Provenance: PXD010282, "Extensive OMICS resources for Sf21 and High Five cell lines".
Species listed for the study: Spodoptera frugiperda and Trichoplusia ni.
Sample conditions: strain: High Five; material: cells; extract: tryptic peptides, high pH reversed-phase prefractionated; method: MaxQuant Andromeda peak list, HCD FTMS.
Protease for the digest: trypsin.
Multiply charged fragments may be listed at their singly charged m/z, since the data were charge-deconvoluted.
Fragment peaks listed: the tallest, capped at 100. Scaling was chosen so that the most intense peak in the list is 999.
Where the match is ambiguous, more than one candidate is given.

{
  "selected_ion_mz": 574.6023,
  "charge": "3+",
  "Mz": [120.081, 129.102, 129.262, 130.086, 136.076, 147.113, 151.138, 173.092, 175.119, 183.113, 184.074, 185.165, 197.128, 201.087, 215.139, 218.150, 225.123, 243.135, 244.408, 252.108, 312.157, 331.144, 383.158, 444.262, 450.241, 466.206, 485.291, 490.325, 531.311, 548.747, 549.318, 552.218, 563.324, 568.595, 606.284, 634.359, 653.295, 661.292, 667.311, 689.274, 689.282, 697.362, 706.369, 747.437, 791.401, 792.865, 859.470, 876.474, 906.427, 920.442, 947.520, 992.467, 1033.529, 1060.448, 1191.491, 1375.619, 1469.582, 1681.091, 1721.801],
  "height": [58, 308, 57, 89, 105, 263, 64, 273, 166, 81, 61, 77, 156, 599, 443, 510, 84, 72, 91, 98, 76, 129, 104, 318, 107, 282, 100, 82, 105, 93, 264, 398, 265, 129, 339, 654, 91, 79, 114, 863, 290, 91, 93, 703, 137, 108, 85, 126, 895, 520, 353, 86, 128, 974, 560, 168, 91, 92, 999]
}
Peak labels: y1 = 147.113, y2 = 218.150, y5 = 531.311, y7 = 791.401, y8 = 920.442, y9 = 1033.529, y14++ = 792.865, b2 = 252.108, b5 = 552.218, b6 = 689.274, b8++ = 466.206, b9 = 1060.448, b10 = 1191.491, b12 = 1375.619, y1-H2O = 129.102, y1-NH3 = 130.086, prec-H2O+++ = 568.595, prec = 1721.801
Leading candidate: HNNADHLEEMLAEAK - 0.99
Mods: none; Chemical formula: C71H112N22O26S; Explained intensity: 45%; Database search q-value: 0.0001